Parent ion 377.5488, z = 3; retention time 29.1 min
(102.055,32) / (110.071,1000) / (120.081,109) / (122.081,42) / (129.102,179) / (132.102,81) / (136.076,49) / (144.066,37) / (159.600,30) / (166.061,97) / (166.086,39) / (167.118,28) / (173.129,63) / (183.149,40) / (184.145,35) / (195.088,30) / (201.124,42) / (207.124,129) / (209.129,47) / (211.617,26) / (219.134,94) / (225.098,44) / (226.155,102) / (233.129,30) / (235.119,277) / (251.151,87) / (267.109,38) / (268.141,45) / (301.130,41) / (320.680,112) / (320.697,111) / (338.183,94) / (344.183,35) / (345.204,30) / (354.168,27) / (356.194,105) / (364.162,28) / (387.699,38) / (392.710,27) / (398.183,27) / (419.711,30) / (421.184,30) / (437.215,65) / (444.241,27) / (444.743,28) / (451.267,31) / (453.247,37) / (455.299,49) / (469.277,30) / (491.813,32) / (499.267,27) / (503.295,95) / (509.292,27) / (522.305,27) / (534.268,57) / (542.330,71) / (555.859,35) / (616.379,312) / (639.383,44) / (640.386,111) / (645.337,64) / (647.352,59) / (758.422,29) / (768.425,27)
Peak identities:
- y1 +L, 132.102
- y2 +S, 219.134
- y3 +H, 356.194
- y4 +I, 469.277
- y6 +GI, 639.383
- y7 +E, 768.425
- y8^2 +H, 453.247
- b2 +KP, 226.155
- y2-H2O, 201.124
- y3-H2O, 338.183
- y4-H2O, 451.267
- y8-H2O^2, 444.241
- b2-NH3, 209.129
- b3-H2O, 345.204
- b6-NH3, 645.337
- b7-NH3, 758.422
- internal-PHE, 364.162
- internal-PHEG, 421.184
- internal-HEGI, 437.215
- internal-PHEGI, 534.268
- internal-PHEGII, 647.352
- E immonium, 102.055
- H immonium, 110.071
- y8-H2O^2 iso1, 444.743
Hits:
- KPHEGIIHSL	0.99
PTMs: none; Molecular formula: C51H83N15O14; Calculated monoisotopic mass: 1129.6244 Da; Matched intensity: 45%; Backbone bonds with an ion: 7 of 9; Protein: FHF complex subunit HOOK-interacting protein 2B (FHIP2B, Q86V87); Measured neutral mass: 1129.625 Da

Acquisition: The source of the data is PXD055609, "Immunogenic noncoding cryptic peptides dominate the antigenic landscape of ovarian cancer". The analysed material came from Homo sapiens. Conditions of this sample: clinical group: metastatic ovarian cancer; extract: HLA class I immunopeptidome. The peptides were measured without protease digestion. Instrument used: Orbitrap Eclipse. Fragmentation used: HCD.